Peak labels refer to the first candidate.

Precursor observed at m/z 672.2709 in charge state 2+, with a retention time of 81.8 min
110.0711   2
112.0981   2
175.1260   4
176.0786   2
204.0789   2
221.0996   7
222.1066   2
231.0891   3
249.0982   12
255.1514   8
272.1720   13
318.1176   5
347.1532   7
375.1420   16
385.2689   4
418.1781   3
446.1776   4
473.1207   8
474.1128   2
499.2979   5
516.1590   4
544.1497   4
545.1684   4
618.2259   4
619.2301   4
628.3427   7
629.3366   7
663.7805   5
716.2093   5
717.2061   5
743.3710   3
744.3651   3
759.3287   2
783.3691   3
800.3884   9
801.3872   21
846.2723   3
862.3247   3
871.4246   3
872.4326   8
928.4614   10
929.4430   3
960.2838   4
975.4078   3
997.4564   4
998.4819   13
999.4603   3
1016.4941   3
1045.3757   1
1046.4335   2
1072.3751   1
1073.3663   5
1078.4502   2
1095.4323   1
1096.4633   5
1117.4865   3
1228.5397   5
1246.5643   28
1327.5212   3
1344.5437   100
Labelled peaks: y2 +PR (272.1720), y4 +NL (499.2979), y5 +E (628.3427), y6 +D (743.3710), y7 +G (800.3884), y8 +A (871.4246), y9 +G (928.4614), y10 +S[Phospho] (1095.4323), b2 +[Gln->pyro-Glu]-QH (249.0982), b4 +S[Phospho]G (473.1207), b5 +A (544.1497), b7 +GD (716.2093), b10 +ENL (1072.3751), y7-NH3 (783.3691), y10-H3PO4 (997.4564), b2-H2O (231.0891), b3-H3PO4 (318.1176), b4-H3PO4 (375.1420), b5-H3PO4 (446.1776), b7-H3PO4 (618.2259), a2 (221.0996), a5 (516.1590), imm H (110.0711)
Shortlist:
#1 [Gln->pyro-Glu]-QHS[Phospho]GAGDENLPR, 99%
Precursor mass error: -2.3 ppm; Intensity explained: 32%; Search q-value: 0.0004; Neutral mass: 1342.527 Da; Order not fixed by the main ion series: Q1-H2, N9-L10, P11-R12

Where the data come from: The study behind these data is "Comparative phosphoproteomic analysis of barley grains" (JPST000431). The sample: organism: Hordeum vulgare; material: seed embryo; extract: phosphopeptide enrichment (HAMMOC). Proteolysis: trypsin. The instrument used was TripleTOF 5600.